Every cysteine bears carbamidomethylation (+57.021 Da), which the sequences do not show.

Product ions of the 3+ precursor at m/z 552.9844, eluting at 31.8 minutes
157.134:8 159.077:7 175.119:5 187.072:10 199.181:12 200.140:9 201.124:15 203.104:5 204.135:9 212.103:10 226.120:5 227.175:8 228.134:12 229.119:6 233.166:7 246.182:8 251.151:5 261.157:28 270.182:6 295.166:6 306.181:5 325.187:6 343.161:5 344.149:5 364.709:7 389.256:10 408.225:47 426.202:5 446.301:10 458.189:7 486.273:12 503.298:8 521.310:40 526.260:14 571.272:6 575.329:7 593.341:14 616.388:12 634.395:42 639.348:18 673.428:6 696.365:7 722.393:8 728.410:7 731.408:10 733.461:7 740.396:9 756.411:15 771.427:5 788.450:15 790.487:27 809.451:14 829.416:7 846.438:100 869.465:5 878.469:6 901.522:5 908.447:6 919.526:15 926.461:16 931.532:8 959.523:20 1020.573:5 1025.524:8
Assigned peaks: 246.182 = y2, 446.301 = y4, 673.428 = y6, 788.450 = y7, 901.522 = y8, 593.341 = b6, 756.411 = b7, 771.427 = y7-NH3, 728.410 = y13-NH3^2, 575.329 = b6-H2O, 157.134 = a2
Candidates, best first: {"ALLHSAYLDNITVVK": 0.90}
Mods: none
Elemental formula: C76H125N19O22
Intensity explained: 13%
Order not shown by the fragments: A1-A6, N10-I11, T12-V13, V14-K15
Likely interfering peptide: GEKPNLTEGVIIFGGK [z=3] - 187.072 = b2, 204.135 = y2, 261.157 = y3, 408.225 = y4, 521.310 = y5, 526.260 = b5, 634.395 = y6, 639.348 = b6, 733.461 = y7, 740.396 = b7, 790.487 = y8, 919.526 = y9, 926.461 = b9, 1020.573 = y10, 1025.524 = b10

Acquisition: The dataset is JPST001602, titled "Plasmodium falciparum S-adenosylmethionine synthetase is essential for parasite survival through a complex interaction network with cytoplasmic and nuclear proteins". Experimental condition: organism: Plasmodium falciparum; strain: NF54; extract: streptavidin pull-down of biotinylated proteins; method: nanoLC-MS/MS Orbitrap Exploris 480 DDA positive mode. The peptides come from proteins digested with trypsin. These are HCD spectra.